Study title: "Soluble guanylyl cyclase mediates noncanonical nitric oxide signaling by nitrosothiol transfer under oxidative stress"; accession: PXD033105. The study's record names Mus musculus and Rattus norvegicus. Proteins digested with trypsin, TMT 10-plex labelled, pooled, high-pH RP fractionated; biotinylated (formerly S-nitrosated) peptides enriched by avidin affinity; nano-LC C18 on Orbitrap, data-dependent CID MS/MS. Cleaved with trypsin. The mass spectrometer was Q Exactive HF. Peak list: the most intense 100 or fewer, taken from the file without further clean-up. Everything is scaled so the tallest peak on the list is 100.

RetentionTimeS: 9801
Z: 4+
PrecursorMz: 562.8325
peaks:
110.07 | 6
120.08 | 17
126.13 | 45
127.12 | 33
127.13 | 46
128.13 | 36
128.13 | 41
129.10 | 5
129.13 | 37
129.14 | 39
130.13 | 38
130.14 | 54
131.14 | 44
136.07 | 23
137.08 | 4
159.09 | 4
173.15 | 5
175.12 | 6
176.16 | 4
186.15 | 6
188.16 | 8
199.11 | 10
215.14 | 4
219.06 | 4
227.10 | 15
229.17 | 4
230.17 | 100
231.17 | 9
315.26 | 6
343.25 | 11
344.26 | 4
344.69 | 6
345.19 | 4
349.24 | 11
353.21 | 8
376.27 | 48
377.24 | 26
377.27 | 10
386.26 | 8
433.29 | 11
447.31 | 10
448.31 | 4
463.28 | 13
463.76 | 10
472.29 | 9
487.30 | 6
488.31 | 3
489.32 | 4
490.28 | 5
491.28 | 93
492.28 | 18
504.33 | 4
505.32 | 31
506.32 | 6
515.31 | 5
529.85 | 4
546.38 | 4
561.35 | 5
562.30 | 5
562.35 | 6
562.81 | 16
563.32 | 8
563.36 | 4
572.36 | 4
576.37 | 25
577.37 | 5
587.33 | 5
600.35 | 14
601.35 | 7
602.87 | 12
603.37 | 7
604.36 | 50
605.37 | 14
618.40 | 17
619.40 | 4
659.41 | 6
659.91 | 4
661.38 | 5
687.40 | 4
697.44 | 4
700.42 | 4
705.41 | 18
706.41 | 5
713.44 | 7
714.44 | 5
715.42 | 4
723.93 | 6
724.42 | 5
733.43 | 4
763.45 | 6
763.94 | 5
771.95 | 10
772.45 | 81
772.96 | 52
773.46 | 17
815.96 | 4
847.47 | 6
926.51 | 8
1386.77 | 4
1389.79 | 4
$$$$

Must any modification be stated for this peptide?
Modified: yes (a TMT 6/10/11-plex tag on the N-terminus, a TMT 6/10/11-plex tag on K8 and a TMT 6/10/11-plex tag on K13).

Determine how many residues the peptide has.
13 residues long.

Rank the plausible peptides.
[TMT6plex]-FNITPEIK[TMT6plex]NDIEK[TMT6plex] (prob. 0.99)

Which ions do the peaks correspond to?
intact tag (230.17) | b2 (491.28) | y9 2+ (772.45) | tag reporter (130.14) | y9 2+ isotope (772.96) | b3 (604.36) | y1 (376.27) | tag reporter (127.13) | tag reporter (126.13) | tag reporter (131.14) | tag reporter (128.13) | tag reporter (129.14) | tag reporter (130.13) | tag reporter (129.13) | tag reporter (128.13) | tag reporter (127.12) | y2 (505.32) | b1 (377.24) | a3 (576.37) | b4 (705.41) | b2 isotope (492.28) | y9 2+ 2nd isotope (773.46) | immonium F (120.08) | y3 (618.40) | internal-PE (227.10) | b3 isotope (605.37) | a2 (463.28) | y6 2+ (602.87) | a1 (349.24) | internal-TP (199.11) | y1 isotope (377.27) | intact tag isotope (231.17) | internal-PEIK[TMT6plex]ND (926.51) | y6 2+ isotope (603.37) | y2 isotope (506.32) | y2-H2O (487.30) | y7 2+ (659.41) | y9-H2O 2+ (763.45) | y8 2+ (723.93) | y5 (847.47) | b3-NH3 (587.33) | a3 isotope (577.37) | b4 isotope (706.41) | y8 2+ isotope (724.42) | y9 3+ (515.31) | b10 2+ (815.96) | internal-IT (215.14) | y7 2+ isotope (659.91) | y4 (733.43) | internal-IK[TMT6plex]ND (700.42) | b4-H2O (687.40) | internal-PEIK[TMT6plex] (697.44) | y3 isotope (619.40) | y2-H2O isotope (488.31)

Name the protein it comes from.
Carnitine O-acetyltransferase (Crat, P47934, Mus musculus), residues 383 to 395; the same sequence is also encoded elsewhere (other genes: 1).